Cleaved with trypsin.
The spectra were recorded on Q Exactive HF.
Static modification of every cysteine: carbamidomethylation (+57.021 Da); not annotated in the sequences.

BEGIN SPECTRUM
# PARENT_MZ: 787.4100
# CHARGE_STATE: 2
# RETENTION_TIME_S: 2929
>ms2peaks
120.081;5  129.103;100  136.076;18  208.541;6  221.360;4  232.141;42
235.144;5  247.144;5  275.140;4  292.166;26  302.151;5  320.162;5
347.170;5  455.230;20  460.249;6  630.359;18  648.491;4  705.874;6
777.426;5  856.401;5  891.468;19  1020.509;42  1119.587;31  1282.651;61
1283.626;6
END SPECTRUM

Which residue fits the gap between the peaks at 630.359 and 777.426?
That is a gap of 147.067, so it matches phenylalanine (F) (residue mass 147.068).

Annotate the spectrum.
* 120.081 = imm(F)
* 136.076 = imm(Y)
* 232.141 = y2
* 275.140 = b2-NH3
* 292.166 = b2
* 347.170 = y3
* 455.230 = b3
* 460.249 = y4
* 630.359 = y6
* 705.874 = y12^2
* 777.426 = y7
* 891.468 = y8
* 1020.509 = y9
* 1119.587 = y10
* 1282.651 = y11

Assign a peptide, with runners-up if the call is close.
YKYVENFGLIDGR
Assignment confidence: 90%
Alternative assignments: none found

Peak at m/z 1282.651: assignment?
The m/z 1282.651 peak is y11, meaning the last 11 residues (YVENFGLIDGR), charge 1+.

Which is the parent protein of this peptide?
Signal peptidase complex subunit 2 (SPCS2, Q15005), residues 72 to 84.

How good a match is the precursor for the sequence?
The m/z should be 787.4041 in theory, so the error is +7.5 ppm.

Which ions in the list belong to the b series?
b2 and b3.